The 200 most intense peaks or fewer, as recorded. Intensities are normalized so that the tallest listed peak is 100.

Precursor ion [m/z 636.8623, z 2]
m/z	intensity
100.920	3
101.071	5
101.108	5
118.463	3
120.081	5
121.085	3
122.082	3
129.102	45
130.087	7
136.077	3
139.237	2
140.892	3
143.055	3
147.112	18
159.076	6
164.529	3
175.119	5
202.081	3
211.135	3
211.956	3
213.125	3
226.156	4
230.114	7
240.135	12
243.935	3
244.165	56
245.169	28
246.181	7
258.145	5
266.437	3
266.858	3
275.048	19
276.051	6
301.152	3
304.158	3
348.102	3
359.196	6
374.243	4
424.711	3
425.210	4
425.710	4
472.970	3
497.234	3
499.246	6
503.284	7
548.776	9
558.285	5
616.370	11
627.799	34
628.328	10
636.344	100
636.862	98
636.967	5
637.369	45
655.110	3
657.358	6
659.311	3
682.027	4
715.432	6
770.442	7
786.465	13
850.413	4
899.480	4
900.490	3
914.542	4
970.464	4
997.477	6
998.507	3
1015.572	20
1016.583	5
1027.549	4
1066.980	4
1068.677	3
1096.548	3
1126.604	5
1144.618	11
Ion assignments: [(101.071, "Imm-Q"), (101.108, "a1"), (129.102, "y1-H2O"), (130.087, "y1-NH3"), (147.112, "y1"), (240.135, "b2-H2O"), (246.181, "y2"), (258.145, "b2"), (301.152, "internal-TQA"), (359.196, "b3"), (374.243, "y3"), (503.284, "y4"), (558.285, "b5"), (616.370, "y5"), (636.862, "parent++"), (637.369, "parent++ iso1"), (657.358, "b6"), (715.432, "y6"), (770.442, "b7"), (786.465, "y7"), (899.480, "b8"), (900.490, "b8 iso1"), (914.542, "y8"), (1015.572, "y9"), (1016.583, "y9 iso1"), (1027.549, "b9"), (1126.604, "b10"), (1144.618, "y10")]
What it could be:
* KETQAVIEQVK, probability 99%
Elemental formula: C55H97N15O19 | Calculated mass: 1271.7085 Da | Matched intensity: 48% | Backbone bonds with an ion: 10 of 10 | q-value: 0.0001 | Stretches of unproven order: none

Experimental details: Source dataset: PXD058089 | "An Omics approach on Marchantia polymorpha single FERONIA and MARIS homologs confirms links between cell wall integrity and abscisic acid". Organism: Marchantia polymorpha. Sample conditions: run type: fraction series; material: thallus with rhizoids; pooled conditions: Tak-1, Tak-2, Mpfer-1, Mpmri-1; extract: strong cation exchange fractionation; fraction: SCX fraction 6. Digestion of the proteins employed trypsin. Acquisition: HCD on Q Exactive Plus.